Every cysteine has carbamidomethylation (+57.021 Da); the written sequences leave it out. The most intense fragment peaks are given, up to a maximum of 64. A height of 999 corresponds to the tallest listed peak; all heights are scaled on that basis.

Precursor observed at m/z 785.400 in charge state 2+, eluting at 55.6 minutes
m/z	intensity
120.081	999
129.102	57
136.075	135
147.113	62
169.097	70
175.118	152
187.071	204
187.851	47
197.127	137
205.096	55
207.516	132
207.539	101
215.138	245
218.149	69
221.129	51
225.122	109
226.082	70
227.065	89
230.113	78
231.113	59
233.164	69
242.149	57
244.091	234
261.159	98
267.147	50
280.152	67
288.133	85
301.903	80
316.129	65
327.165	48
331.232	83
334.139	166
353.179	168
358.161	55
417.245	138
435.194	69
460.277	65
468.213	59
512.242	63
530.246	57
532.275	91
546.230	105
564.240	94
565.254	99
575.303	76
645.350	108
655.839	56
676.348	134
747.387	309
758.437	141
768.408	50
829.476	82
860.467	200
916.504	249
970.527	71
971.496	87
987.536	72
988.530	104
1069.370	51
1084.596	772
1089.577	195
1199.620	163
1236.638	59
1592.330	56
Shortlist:
#1 EGFFTQLATDELAK - 0.90
Explained intensity: 39% | Precursor neutral mass: 1568.785 Da | Order taken from the database: E1-G2
Explained peaks:
120.081	999	Imm-F
129.102	57	y1-H2O
136.075	135	?
147.113	62	y1
169.097	70	?
175.118	152	?
187.071	204	b2
187.851	47	?
197.127	137	?
205.096	55	?
207.516	132	?
207.539	101	?
215.138	245	?
218.149	69	y2
221.129	51	?
225.122	109	?
226.082	70	?
227.065	89	?
230.113	78	?
231.113	59	?
233.164	69	?
242.149	57	?
244.091	234	?
261.159	98	?
267.147	50	?
280.152	67	?
288.133	85	?
301.903	80	?
316.129	65	b3-H2O
327.165	48	?
331.232	83	y3
334.139	166	b3
353.179	168	?
358.161	55	int. DEL
417.245	138	?
435.194	69	?
460.277	65	y4
468.213	59	?
512.242	63	?
530.246	57	?
532.275	91	?
546.230	105	?
564.240	94	b5-H2O
565.254	99	?
575.303	76	y5
645.350	108	?
655.839	56	?
676.348	134	y6
747.387	309	y7
758.437	141	?
768.408	50	?
829.476	82	?
860.467	200	y8
916.504	249	?
970.527	71	y9-H2O
971.496	87	y9-NH3
987.536	72	?
988.530	104	y9
1069.370	51	?
1084.596	772	?
1089.577	195	y10
1199.620	163	?
1236.638	59	y11
1592.330	56	?

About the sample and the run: Proteolytic enzyme: trypsin. Recorded with HCD fragmentation (instrument: Q Exactive).